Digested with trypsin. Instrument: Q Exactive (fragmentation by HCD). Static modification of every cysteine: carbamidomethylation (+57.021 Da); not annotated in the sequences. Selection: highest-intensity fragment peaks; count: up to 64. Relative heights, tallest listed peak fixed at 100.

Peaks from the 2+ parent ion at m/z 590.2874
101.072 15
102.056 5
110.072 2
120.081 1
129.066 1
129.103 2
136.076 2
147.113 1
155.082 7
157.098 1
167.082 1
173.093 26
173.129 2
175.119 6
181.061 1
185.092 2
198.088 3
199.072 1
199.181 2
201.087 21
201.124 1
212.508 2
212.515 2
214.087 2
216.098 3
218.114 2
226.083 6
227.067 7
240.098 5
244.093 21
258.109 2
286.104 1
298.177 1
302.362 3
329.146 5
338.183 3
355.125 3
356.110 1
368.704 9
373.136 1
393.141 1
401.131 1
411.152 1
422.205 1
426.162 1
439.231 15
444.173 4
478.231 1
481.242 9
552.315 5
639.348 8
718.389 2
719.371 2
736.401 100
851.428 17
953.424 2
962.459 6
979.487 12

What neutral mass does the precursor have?
It comes to 1178.560 Da, via (m/z − 1.00728) × 2.

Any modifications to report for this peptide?
Nope.

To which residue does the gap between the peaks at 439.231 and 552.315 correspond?
For a gap of 113.084, the match is leucine or isoleucine (L/I), with residue mass 113.084.

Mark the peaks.
y(1) (175.119), y(2) (338.183), y(3) (439.231), y(4) (552.315), y(5) (639.348), y(6) (736.401), y(6)²⁺ (368.704), y(7) (851.428), y(8) (979.487), b(2) (201.087), b(3) (329.146), b(4) (444.173), y(3)-NH3 (422.205), y(6)-H2O (718.389), y(6)-NH3 (719.371), y(8)-NH3 (962.459), y(8)-H2O²⁺ (481.242), b(4)-H2O (426.162), a(2) (173.093), internal PS-CO (157.098), internal PS-H2O (167.082), internal SI-CO (173.129), internal PS (185.092), internal SI (201.124), internal QD-CO (216.098), internal EQ-H2O (240.098), internal QD (244.093), internal EQ (258.109), internal PSI (298.177), internal EQD-H2O (355.125), internal EQD (373.136), Imm-Q (101.072), Imm-E (102.056), Imm-Y (136.076)

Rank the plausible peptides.
- AEQDPSITYR (confidence 99%)

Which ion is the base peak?
m/z 736.401 is assigned as y(6), that is, the last 6 residues (PSITYR), charge 1+.

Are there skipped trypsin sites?
None were missed.